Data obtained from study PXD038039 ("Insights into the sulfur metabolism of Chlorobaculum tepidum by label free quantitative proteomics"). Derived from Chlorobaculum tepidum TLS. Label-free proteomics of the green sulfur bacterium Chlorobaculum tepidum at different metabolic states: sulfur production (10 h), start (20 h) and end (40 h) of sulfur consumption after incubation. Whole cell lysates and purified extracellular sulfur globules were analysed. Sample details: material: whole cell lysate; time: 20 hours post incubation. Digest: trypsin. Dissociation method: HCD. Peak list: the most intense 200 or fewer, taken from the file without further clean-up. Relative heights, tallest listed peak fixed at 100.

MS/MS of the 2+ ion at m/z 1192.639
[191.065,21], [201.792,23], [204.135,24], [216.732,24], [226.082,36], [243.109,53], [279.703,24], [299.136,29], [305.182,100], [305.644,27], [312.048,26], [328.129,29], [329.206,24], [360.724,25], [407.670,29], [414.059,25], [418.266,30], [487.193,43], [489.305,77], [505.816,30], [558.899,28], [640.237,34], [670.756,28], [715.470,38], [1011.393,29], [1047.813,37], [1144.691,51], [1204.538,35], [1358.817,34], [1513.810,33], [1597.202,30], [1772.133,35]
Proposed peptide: QNFDTSYGLTLSQTLLLALTGK
Match confidence: fairly confident
Mods: none
Elemental formula: C107H174N26O35
Calculated monoisotopic mass: 2383.2635 Da
Share of listed intensity explained: 44%
Bond coverage: 8 of 21
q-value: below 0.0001
Protein match: Adenylosuccinate lyase (purB, Q8KDQ6)
Precursor neutral mass: 2383.263 Da
Peak identities: 204.135 y2 | 226.082 b2-NH3 | 243.109 b2 | 305.182 y3 | 418.266 y4 | 487.193 b4-H2O | 489.305 y5 | 715.470 y7 | 1144.691 y11 | 1358.817 y13